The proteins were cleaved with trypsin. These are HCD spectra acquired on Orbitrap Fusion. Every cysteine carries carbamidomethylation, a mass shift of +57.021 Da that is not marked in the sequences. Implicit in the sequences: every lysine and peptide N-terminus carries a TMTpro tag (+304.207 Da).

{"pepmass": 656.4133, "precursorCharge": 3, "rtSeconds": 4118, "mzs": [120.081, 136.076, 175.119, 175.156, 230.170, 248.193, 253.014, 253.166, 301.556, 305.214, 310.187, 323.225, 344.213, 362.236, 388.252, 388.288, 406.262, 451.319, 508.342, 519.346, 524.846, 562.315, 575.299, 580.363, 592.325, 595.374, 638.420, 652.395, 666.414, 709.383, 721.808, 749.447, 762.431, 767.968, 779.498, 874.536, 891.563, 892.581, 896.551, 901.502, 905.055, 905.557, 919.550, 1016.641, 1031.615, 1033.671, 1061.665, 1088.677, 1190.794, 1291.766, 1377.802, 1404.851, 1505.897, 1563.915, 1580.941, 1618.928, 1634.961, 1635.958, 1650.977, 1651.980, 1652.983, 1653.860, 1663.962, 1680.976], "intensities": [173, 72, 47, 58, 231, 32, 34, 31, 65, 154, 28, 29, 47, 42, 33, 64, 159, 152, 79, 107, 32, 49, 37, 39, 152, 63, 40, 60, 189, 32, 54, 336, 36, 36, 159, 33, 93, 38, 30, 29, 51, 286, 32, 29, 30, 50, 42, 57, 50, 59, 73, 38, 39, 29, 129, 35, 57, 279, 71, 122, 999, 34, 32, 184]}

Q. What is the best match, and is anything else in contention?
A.
1. TLFILRGLPGSGK | 99%

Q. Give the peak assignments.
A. 120.08 = imm F | 305.21 = tag ion | 406.26 = b1 | 451.32 = y1 | 508.34 = y2 | 519.35 = b2 | 524.85 = b6^2 | 595.37 = y3 | 638.42 = a3 | 652.40 = y4 | 666.41 = b3 | 749.45 = y5 | 779.50 = b4 | 892.58 = b5 | 919.55 = y7 | 1088.68 = b7-NH3